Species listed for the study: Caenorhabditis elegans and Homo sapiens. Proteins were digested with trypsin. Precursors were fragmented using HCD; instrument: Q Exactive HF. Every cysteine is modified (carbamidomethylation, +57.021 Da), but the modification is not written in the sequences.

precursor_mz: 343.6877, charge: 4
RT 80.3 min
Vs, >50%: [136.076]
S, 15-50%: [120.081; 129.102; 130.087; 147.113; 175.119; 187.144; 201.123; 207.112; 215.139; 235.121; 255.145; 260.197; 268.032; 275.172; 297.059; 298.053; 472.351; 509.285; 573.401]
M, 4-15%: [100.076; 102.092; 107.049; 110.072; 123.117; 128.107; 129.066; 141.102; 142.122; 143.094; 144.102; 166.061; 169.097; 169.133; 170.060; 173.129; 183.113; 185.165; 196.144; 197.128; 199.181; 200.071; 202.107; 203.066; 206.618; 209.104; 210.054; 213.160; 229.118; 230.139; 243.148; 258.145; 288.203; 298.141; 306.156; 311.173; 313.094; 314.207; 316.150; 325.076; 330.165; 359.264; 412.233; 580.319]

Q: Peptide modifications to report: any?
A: No, nothing to report.

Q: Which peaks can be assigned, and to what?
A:
- 147.113: y1 +K
- 275.172: y3 +AG
- 412.233: y4 +H
- 206.618: y4 2+
- 509.285: y5 +P
- 255.145: y5 2+
- 580.319: y6 +A
- 201.123: b2 +VT
- 314.207: b3 +L
- 129.102: y1-H2O
- 130.087: y1-NH3
- 258.145: y3-NH3
- 183.113: b2-H2O
- 173.129: a2
- 298.141: internal-LDS-H2O
- 306.156: internal-APH
- 316.150: internal-LDS
- 330.165: internal-TLD
- 110.072: imm. H
- 136.076: imm. Y

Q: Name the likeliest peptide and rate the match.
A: {"VTLDSLYAPHAGK": "almost certain"}

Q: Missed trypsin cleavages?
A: Zero missed sites.

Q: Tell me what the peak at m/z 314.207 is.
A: The signal at m/z 314.207 is annotated b3: the first 3 residues (VTL), charge 1+.

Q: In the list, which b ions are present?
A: b2 and b3.

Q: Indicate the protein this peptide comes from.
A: Probable voltage-dependent anion-selective channel (vdac-1, Q21752, Caenorhabditis elegans), residues 98 to 110.